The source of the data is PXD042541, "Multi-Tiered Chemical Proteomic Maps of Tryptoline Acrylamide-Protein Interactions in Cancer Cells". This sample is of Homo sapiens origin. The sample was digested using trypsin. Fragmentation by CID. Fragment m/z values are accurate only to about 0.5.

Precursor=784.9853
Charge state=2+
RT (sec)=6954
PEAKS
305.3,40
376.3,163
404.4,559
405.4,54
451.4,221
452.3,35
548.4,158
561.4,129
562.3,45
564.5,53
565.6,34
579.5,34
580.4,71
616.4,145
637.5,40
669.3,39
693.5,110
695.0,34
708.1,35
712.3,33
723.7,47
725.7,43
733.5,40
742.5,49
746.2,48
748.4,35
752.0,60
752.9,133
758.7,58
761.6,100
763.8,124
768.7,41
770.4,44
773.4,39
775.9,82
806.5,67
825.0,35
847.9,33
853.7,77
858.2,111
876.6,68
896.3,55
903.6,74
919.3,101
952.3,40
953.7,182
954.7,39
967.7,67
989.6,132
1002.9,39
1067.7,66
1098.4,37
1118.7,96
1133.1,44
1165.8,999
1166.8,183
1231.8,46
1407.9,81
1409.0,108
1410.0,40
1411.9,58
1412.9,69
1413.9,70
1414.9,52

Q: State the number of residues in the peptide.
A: It has 8 residues.

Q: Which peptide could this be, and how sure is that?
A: [TMTpro]-VPDFILEK[TMTpro]
Certainty: 99%
Close rivals: none close

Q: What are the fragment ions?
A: 376.3: a1; 404.4: b1; 405.4: b1 isotope; 451.4: y1; 452.3: y1 isotope; 580.4: y2; 616.4: b3; 693.5: y3; 775.9: parent-H2O++; 806.5: y4; 876.6: b5; 953.7: y5; 954.7: y5 isotope; 989.6: b6; 1118.7: b7; 1165.8: y7; 1166.8: y7 isotope

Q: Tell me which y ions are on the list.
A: y1, y2, y3, y4, y5 and y7.